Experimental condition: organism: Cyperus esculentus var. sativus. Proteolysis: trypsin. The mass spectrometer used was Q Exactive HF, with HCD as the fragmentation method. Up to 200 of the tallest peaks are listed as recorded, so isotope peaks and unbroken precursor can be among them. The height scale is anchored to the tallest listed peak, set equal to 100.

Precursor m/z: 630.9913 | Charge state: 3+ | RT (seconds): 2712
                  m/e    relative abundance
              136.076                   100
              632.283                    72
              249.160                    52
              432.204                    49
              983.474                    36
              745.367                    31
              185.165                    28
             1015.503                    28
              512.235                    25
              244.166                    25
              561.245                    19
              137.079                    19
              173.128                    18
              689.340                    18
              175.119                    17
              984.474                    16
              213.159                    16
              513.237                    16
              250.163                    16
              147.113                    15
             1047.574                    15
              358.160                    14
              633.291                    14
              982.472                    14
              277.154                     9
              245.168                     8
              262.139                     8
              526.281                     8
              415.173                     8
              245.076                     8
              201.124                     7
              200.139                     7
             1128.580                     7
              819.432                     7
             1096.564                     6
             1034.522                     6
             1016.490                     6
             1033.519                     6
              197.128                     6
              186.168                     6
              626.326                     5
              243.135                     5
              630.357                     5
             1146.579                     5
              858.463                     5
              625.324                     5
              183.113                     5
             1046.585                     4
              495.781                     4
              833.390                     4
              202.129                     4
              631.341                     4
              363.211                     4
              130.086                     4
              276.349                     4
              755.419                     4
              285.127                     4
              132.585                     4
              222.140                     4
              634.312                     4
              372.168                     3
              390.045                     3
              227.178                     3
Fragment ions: 175.119 (y_1), 432.204 (y_3), 561.245 (y_4), 745.367 (y_6), 858.463 (y_7), 526.281 (b_5), 689.340 (b_6), 833.390 (b_8), 1033.519 (b_10), 1146.579 (b_11), 415.173 (y_3-NH3), 1015.503 (b_10-H2O), 1128.580 (b_11-H2O), 625.324 (p-NH3^3+), 173.128 (internal-SI-CO), 183.113 (internal-SI-H2O), 201.124 (internal-SI), 136.076 (Imm-Y), 137.079 (Imm-Y iso1), 1034.522 (b_10 iso1)
Candidate peptides: {"AAVFHYGSISLIAEPC(cam)R": "99%"}
Calculated mass: 1889.9458 Da | Intensity explained: 41% | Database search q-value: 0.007 | Measured neutral mass: 1889.952 Da